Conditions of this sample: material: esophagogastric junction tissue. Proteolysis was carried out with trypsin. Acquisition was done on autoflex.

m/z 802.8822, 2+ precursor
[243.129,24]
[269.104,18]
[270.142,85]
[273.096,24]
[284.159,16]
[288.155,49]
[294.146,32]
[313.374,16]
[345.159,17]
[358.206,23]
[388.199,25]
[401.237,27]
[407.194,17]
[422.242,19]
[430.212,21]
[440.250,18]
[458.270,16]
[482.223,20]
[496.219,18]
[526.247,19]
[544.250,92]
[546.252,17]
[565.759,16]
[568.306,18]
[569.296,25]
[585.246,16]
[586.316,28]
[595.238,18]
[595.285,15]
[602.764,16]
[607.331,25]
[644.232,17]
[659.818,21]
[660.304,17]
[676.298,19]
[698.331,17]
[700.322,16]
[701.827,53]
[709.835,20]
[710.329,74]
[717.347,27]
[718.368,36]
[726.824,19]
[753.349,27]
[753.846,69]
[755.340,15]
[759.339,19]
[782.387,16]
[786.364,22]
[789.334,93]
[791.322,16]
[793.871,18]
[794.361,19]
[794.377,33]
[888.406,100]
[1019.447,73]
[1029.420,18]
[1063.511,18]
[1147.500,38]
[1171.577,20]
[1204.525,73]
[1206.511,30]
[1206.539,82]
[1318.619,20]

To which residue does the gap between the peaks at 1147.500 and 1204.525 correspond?
They sit 57.025 apart, and that matches glycine (G) (residue mass 57.021).

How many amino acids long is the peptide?
Number of residues: 14.

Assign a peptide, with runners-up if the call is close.
VSTLGQMVNMHMEK
Certainty: 99%

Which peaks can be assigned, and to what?
m/z 888.406: y7
m/z 789.334: y6
m/z 544.250: y4
m/z 270.142: b3-18
m/z 1019.447: y8
m/z 1204.525: y10
m/z 288.155: b3
m/z 1147.500: y9
m/z 794.377: prec-17^2
m/z 586.316: b6
m/z 717.347: b7
m/z 753.349: y13^2
m/z 401.237: b4
m/z 569.296: b6-17
m/z 430.212: internal LGQM
m/z 709.835: y12^2
m/z 526.247: y4-18
m/z 269.104: internal MH
m/z 793.871: prec-18^2
m/z 440.250: b5-18
m/z 568.306: b6-18
m/z 407.194: y3
m/z 345.159: internal MVN
m/z 602.764: y10^2
m/z 700.322: b7-17
m/z 458.270: b5

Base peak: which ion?
The peak at m/z 888.406 belongs to y7, i.e. the last 7 residues (VNMHMEK), charge 1+.

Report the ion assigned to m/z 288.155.
What appears at m/z 288.155 is b3, namely the first 3 residues (VST), charge 1+.

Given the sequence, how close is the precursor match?
That is an error of -1.4 ppm, since the calculated m/z is 802.8833.